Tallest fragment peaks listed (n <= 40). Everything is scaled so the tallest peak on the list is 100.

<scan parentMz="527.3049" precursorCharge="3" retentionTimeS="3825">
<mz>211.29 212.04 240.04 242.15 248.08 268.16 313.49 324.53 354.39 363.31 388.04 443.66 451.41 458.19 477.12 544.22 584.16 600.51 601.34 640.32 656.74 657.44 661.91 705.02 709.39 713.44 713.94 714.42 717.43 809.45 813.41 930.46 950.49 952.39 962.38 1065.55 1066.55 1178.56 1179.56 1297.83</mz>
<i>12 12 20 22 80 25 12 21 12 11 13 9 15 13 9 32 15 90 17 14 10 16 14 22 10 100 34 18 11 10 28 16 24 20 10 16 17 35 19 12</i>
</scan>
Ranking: {"GPLLLRPDEILDTK": "near certain"}
Explained intensity: 46%
Cleavages seen: 7 of 13
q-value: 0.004
Precursor neutral mass: 1578.893 Da
Order not shown by the fragments: G1-P2, P7-D12
Interpreted peaks: {"248.08": "y2+", "930.46": "y8+", "544.22": "y9++", "600.51": "y10++", "656.74": "y11++", "713.44": "y12++", "268.16": "b3+", "717.43": "b13++", "458.19": "y4-H2O+", "240.04": "a3+", "363.31": "y3+ or b4-H2O+"}

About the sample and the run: The sample material stems from Arabidopsis thaliana. Sample details: genotype: DCS6 overexpression (YFP tag); treatment: immunoprecipitation bait DCS6 (YFP tag). The sample was digested using trypsin. Run on Orbitrap Fusion, fragmented with HCD. MS2 resolution: low (0.5 m/z tolerance).